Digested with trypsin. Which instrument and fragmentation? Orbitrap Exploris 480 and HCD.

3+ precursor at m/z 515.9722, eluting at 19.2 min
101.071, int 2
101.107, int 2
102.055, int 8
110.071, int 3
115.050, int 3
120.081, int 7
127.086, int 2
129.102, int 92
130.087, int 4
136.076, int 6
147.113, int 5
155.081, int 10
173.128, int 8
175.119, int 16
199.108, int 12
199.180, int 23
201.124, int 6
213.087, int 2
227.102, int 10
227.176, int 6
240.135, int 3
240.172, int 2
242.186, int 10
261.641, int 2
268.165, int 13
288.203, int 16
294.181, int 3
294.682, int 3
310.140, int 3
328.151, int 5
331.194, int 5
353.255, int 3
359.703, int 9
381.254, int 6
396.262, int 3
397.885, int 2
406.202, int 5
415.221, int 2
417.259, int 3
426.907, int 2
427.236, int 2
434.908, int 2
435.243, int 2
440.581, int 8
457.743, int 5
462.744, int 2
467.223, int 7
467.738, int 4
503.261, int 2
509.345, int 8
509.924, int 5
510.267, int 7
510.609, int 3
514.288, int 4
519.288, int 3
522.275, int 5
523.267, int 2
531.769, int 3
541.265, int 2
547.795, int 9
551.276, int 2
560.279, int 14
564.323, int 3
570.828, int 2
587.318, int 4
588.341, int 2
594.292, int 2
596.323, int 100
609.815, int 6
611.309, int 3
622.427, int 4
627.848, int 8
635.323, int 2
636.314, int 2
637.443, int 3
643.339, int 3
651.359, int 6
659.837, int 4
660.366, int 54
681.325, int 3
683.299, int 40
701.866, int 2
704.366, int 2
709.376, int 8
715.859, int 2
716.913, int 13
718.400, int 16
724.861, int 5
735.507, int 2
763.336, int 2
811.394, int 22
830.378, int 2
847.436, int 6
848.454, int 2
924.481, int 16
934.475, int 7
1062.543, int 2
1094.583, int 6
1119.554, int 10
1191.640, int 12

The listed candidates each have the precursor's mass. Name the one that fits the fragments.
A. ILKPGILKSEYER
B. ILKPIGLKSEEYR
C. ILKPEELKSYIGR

Answer: A, ILKPGILKSEYER.

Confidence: 0.99
Ions assigned: y1 (175.119) | y3 (467.223) | y5 (683.299) | y6 (811.394) | y6^2 (406.202) | y7 (924.481) | y7^2 (462.744) | y8^2 (519.288) | y9 (1094.583) | y9^2 (547.795) | y10 (1191.640) | y10^2 (596.323) | y10^3 (397.885) | y11^2 (660.366) | y11^3 (440.581) | y12^2 (716.913) | b2 (227.176) | b5 (509.345) | b6 (622.427) | b7 (735.507) | y10-18^2 (587.318) | y11-18^2 (651.359) | a2 (199.180) | int. PG-28 (127.086) | int. PG (155.081) | int. LK (242.186) | int. PGI (268.165) | int. LKPG (396.262) | K immonium (101.107) | E immonium (102.055) | Y immonium (136.076)